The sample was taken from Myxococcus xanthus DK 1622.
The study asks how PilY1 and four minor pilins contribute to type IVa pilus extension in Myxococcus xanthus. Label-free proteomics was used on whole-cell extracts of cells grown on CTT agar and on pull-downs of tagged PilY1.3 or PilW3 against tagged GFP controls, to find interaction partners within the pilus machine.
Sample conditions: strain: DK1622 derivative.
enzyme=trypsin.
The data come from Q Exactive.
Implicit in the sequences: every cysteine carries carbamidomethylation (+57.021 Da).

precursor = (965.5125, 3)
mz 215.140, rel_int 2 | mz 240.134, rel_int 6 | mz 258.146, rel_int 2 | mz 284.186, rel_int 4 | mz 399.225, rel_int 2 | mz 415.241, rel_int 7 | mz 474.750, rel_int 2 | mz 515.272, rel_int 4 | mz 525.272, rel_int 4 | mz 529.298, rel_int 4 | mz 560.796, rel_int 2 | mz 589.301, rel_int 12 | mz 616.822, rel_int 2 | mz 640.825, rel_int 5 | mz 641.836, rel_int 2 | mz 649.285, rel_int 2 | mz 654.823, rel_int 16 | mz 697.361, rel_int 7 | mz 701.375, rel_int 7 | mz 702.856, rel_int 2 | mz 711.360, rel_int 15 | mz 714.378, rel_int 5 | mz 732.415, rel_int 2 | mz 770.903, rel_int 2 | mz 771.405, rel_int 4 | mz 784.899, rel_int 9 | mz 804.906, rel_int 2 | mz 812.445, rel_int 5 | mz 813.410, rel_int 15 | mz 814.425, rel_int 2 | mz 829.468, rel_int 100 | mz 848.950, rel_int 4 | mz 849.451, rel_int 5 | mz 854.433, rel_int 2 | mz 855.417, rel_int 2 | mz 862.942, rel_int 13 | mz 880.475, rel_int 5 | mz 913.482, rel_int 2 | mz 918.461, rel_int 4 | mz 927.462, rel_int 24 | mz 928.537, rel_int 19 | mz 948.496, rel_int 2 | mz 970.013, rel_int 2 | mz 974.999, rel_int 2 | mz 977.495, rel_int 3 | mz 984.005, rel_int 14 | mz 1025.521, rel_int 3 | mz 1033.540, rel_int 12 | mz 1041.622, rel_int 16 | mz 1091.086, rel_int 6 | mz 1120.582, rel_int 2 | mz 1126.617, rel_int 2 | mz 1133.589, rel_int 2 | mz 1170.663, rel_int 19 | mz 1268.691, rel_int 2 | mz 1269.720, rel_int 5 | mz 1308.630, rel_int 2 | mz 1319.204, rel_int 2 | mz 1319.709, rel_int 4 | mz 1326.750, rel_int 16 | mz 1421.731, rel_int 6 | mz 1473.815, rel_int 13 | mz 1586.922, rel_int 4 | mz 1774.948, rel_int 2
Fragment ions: 732.415 (y6), 829.468 (y7 +P), 415.241 (y7++), 928.537 (y8 +V), 1041.622 (y9 +L), 1170.663 (y10 +E), 1269.720 (y11 +V), 1326.750 (y12 +G), 1473.815 (y13 +F), 1586.922 (y14 +L), 1774.948 (y16 +GM), 1091.086 (y20++), 1126.617 (y21++ +A), 1268.691 (y24++ +GIN), 1319.204 (y25++ +T), 258.146 (b2 +KE), 529.298 (b5 +TGI), 714.378 (b7 +NA), 948.496 (b9 +PH), 474.750 (b9++), 525.272 (b10++ +T), 1120.582 (b11 +A), 560.796 (b11++), 589.301 (b12++ +G), 1308.630 (b13 +M), 654.823 (b13++), 1421.731 (b14 +L), 711.360 (b14++), 784.899 (b15++ +F), 813.410 (b16++ +G), 862.942 (b17++ +V), 927.462 (b18++ +E), 984.005 (b19++ +L), 1033.540 (b20++ +V), 812.445 (y7-NH3), 240.134 (b2-H2O), 697.361 (b7-NH3), 702.856 (b14-NH3++), 804.906 (b16-NH3++), 854.433 (b17-NH3++), 918.461 (b18-H2O++), 974.999 (b19-H2O++), 399.225 (internal-GVEL), 515.272 (internal-PFNR), 1319.709 (y25++ 13C)
Sequence: KETGINAPHTAGMLFGVELVPFNRPAK - 0.99
Species: Myxococcus xanthus
Neutral mass: 2893.516 Da
Order not shown by the fragments: K1-E2, G4-I5, P8-H9, F22-K27